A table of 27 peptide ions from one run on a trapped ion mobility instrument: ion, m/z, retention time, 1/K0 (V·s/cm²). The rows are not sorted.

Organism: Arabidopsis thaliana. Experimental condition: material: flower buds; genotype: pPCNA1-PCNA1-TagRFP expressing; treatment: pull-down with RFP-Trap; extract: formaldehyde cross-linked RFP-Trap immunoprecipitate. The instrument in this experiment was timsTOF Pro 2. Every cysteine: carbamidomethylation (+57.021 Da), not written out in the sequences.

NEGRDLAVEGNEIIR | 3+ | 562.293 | 31.5 min | 0.802
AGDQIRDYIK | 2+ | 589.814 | 23.6 min | 0.904
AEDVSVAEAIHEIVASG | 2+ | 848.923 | 73.9 min | 1.039
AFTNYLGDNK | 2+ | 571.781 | 28.8 min | 0.906
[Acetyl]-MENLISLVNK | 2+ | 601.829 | 76.9 min | 0.930
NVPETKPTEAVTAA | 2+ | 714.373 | 20.0 min | 0.937
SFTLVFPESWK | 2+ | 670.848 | 71.3 min | 0.918
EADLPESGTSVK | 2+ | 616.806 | 16.9 min | 0.887
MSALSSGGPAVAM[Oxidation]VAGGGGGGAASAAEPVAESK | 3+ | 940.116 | 40.6 min | 1.156
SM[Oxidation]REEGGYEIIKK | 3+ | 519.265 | 14.7 min | 0.809
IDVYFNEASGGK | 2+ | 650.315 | 34.3 min | 0.931
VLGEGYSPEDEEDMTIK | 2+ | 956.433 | 39.7 min | 1.100
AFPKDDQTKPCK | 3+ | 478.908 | 11.6 min | 0.801
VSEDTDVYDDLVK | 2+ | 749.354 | 41.4 min | 0.999
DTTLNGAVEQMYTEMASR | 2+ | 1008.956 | 69.4 min | 1.170
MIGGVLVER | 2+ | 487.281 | 37.7 min | 0.820
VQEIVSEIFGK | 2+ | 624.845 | 60.0 min | 0.928
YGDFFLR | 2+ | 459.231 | 48.3 min | 0.785
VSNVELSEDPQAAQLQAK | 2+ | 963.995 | 31.1 min | 1.119
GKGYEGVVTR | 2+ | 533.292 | 13.3 min | 0.854
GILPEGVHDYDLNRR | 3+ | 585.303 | 35.0 min | 0.846
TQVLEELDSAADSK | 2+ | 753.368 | 41.0 min | 0.999
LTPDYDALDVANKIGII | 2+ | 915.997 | 74.3 min | 1.122
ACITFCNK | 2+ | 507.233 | 20.6 min | 0.821
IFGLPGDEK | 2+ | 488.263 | 42.8 min | 0.821
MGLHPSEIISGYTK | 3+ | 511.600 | 42.7 min | 0.788
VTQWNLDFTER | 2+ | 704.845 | 51.8 min | 0.965